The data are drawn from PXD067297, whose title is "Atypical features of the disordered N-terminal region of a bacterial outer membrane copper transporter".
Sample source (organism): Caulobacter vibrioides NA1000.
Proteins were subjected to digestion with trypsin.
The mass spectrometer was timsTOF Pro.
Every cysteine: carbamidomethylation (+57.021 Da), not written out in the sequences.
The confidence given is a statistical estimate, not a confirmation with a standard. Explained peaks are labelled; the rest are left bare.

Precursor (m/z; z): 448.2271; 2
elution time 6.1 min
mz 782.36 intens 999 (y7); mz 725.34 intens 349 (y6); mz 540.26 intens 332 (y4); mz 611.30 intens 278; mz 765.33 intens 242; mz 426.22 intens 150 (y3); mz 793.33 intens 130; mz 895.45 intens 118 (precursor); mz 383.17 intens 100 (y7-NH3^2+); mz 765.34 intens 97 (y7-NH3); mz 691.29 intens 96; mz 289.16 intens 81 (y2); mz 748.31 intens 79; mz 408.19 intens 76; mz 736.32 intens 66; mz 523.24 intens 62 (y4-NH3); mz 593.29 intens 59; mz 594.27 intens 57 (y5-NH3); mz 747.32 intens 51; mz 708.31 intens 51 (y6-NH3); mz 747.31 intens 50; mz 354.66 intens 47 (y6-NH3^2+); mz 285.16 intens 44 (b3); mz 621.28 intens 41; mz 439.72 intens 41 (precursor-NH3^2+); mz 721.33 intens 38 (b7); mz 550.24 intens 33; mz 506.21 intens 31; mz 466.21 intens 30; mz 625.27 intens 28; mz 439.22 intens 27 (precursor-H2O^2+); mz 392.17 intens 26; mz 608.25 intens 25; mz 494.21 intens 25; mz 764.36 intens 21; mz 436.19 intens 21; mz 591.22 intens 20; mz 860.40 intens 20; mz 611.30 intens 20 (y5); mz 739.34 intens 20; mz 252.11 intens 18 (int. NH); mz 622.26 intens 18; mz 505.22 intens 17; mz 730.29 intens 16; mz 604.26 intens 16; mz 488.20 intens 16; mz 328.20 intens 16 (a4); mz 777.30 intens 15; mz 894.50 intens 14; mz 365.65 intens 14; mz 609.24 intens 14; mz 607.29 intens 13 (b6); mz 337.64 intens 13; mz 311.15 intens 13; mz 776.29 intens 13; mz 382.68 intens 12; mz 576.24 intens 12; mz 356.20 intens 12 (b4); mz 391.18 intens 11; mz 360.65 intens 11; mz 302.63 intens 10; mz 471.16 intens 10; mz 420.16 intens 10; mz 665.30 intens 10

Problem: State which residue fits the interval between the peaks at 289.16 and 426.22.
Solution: Delta = 137.06; match: histidine (H) (residue mass 137.06).

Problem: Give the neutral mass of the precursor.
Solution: Mass (neutral) 894.440 Da, computed as (m/z − 1.00728) × 2.

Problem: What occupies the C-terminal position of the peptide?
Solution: R, that is, arginine.

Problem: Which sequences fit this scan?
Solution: IGNANHNR - confident, 99%

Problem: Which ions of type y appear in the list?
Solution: y2, y3, y4, y5, y6 and y7.

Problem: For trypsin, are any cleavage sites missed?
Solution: No, none.

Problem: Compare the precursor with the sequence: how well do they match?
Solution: The m/z should be 448.2283 in theory, so the error is -2.6 ppm.